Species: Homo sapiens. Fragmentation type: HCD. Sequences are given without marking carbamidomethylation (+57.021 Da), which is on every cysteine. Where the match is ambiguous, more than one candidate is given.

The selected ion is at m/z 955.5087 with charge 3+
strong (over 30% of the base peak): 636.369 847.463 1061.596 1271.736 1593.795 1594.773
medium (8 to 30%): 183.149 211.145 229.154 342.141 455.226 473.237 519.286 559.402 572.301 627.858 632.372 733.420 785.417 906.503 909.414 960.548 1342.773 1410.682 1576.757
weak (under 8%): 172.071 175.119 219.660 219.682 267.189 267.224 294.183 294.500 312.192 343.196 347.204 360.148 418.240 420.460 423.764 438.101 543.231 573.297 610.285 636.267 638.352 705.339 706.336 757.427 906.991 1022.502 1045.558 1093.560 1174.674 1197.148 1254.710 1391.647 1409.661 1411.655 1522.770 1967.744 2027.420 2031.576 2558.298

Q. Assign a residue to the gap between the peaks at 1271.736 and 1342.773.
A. Spacing 71.037 -> alanine (A), residue mass 71.037.

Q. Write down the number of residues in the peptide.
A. 27 residues long.

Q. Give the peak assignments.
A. y1 +R (175.119), y3 +AT (347.204), y4 +A (418.240), y5 +T (519.286), y6 +I (632.372), y7 +T (733.420), y8 +N (847.463), y9 +L (960.548), y10 +T (1061.596), y11 +I (1174.674), y12 +P (1271.736), y12(2+) (636.369), y13 +A (1342.773), b1 +(carb)-Q (172.071), b3 +ST (360.148), b4 +L (473.237), b5 +V (572.301), b10 (1093.560), b13 +NDS (1409.661), b13(2+) (705.339), b14 +L (1522.770), b15 +A (1593.795), y12-NH3 (1254.710), y12-NH3(2+) (627.858), b3-H2O (342.141), b4-H2O (455.226), b13-H2O (1391.647), b15-NH3 (1576.757), internal-PI-CO (183.149), internal-PI (211.145), internal-PIT-H2O (294.183), internal-PIT (312.192)

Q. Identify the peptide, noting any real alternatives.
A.
1. (carb)-QSTLVIAEHANDSLAPITLNTITAATR: 99%

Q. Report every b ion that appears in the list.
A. b1, b3, b4, b5, b10, b13, b14 and b15.

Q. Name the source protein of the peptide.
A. Electron transfer flavoprotein subunit alpha, mitochondrial (ETFA, P13804), residues 20 to 46.

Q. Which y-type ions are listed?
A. y1, y3, y4, y5, y6, y7, y8, y9, y10, y11, y12 and y13.